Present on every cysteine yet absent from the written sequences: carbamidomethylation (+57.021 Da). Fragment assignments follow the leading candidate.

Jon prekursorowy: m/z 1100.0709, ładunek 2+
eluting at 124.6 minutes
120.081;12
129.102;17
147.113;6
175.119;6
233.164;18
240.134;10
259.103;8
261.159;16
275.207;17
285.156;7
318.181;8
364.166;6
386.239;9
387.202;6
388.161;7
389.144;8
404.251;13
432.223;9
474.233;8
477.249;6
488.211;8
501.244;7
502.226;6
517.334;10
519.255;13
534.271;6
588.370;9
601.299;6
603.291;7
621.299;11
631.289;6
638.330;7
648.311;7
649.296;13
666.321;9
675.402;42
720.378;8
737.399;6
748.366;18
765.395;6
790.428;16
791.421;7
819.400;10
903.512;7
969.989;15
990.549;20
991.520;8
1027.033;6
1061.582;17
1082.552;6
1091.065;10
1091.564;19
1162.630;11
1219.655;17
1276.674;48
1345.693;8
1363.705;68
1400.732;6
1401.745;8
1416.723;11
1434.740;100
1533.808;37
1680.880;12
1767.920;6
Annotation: 120.081 -> immonium F, 129.102 -> y1-H2O, 147.113 -> y1, 233.164 -> a2, 259.103 -> int(GNS), 261.159 -> b2, 275.207 -> y2, 285.156 -> int(LGN), 318.181 -> b3, 386.239 -> y3-H2O, 404.251 -> y3, 432.223 -> b4, 501.244 -> b5-H2O, 502.226 -> b5-NH3, 517.334 -> y4, 519.255 -> b5, 588.370 -> y5, 638.330 -> a6, 648.311 -> b6-H2O, 649.296 -> b6-NH3, 666.321 -> b6, 675.402 -> y6, 737.399 -> a7, 748.366 -> b7-NH3, 765.395 -> b7, 790.428 -> y7, 819.400 -> b8-NH3, 903.512 -> y8, 969.989 -> y20 2+, 990.549 -> y9, 1061.582 -> y10, 1091.065 -> precursor-H2O 2+, 1091.564 -> precursor-H2O 2+ isotope, 1162.630 -> y11, 1219.655 -> y12, 1276.674 -> y13, 1345.693 -> y14-H2O, 1363.705 -> y14, 1416.723 -> y15-H2O, 1434.740 -> y15, 1533.808 -> y16, 1680.880 -> y17, 1767.920 -> y18
Putative peptide: FLGNSFVASGGTASLDSAIEKK
Chance of being right: 99%
Modifications: none
Elemental formula: C97H155N25O33
Theoretical neutral mass: 2198.1219 Da
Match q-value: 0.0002
Measured neutral mass: 2198.127 Da

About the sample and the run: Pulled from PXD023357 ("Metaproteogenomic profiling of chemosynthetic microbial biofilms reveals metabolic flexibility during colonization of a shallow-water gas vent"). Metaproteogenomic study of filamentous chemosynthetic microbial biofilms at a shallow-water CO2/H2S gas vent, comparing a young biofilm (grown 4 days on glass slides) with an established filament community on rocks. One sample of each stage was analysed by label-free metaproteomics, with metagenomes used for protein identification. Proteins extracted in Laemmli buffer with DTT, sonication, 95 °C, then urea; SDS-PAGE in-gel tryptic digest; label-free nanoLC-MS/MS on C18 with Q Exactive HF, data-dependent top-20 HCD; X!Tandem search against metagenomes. Sample conditions: organism: microbial mat metagenome (Epsilon- and Gammaproteobacteria); material: filamentous microbial biofilm; setting: shallow-water marine gas vent, about 3 m depth; extract: total protein, Laemmli buffer and urea, in-gel trypsin digest; method: label-free nanoLC-MS/MS, C18, Q Exactive HF, data-dependent acquisition. The digesting enzyme was trypsin.